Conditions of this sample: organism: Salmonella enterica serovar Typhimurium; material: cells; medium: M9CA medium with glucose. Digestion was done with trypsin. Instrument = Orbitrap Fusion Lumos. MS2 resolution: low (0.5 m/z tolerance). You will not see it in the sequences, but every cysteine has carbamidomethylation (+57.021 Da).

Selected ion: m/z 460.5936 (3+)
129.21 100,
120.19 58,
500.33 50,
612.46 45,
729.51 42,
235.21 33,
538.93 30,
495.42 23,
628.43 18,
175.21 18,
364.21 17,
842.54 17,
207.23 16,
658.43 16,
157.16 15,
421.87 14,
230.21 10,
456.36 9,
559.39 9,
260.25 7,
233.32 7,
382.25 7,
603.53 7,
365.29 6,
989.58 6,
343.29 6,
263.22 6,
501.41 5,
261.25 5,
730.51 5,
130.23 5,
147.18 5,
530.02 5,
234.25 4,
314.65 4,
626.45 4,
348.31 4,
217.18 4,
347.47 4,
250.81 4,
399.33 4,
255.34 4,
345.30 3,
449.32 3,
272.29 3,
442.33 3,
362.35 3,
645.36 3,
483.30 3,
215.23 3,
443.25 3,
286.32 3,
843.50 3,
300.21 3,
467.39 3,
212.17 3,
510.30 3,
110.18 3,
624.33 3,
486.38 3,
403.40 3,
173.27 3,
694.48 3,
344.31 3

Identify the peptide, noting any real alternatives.
GVFSFLTKPIDR
Conf.: confident, 99%

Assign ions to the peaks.
120.19 is imm F | 129.21 is a2 | 157.16 is b2 | 175.21 is y1 | 403.40 is y3 | 421.87 is y7++ | 483.30 is y4-NH3 | 495.42 is y8++ | 500.33 is y4 | 501.41 is y4 isotope | 538.93 is y9++ | 612.46 is y10++ | 628.43 is y5 | 729.51 is y6 | 730.51 is y6 isotope | 842.54 is y7 | 843.50 is y7 isotope | 989.58 is y8

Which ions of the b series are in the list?
b2.

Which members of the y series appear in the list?
y1, y3, y4, y5, y6, y7, y8, y9 and y10.